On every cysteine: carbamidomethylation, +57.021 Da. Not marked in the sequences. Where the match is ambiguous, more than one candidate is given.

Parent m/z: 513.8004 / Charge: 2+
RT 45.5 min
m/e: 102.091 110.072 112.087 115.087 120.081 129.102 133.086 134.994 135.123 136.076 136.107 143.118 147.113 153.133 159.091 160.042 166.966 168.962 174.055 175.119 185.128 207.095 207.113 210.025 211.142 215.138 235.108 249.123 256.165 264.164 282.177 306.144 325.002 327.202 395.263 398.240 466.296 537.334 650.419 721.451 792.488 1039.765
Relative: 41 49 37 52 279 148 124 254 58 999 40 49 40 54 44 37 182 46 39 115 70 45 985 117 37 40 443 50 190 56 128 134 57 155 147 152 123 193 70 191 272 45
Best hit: AYAALAALEK(+6.02)
Conf.: 99%
Mass error: +0.9 ppm
Explained intensity: 67%
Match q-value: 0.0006
Protein: Interleukin enhancer-binding factor 3 (Ilf3, Q9Z1X4)
Position in protein: 578-587
Taxon: Mus musculus
Measured neutral mass: 1025.586 Da
Order not shown by the fragments: A1-Y2
Interpreted peaks: y1 at 153.133; y2 at 282.177; y3 at 395.263; y4 at 466.296; y5 at 537.334; y6 at 650.419; y7 at 721.451; y8 at 792.488; b2 at 235.108; b3 at 306.144; y1-H2O at 135.123; y1-NH3 at 136.107; y2-H2O at 264.164; a2 at 207.113; AL internal at 185.128; AAL internal at 256.165; AALA internal at 327.202; imm Y at 136.076

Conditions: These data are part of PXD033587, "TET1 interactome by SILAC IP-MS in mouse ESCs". Sample source (organism): Mus musculus. The study asks whether TET1 has catalytic activity-independent functions at bivalent genes in mouse embryonic stem cells by mapping its protein interactome. FLAG-tagged TET1 immunoprecipitates were compared with empty-vector immunoprecipitates by SILAC, in two label-swapped biological replicates. Experimental condition: material: embryonic stem cells; silac mix: Tet1 FLAG IP (light) vs empty vector IP (heavy). Proteins were digested with trypsin. Instrument = LTQ Orbitrap Velos; fragmentation = HCD.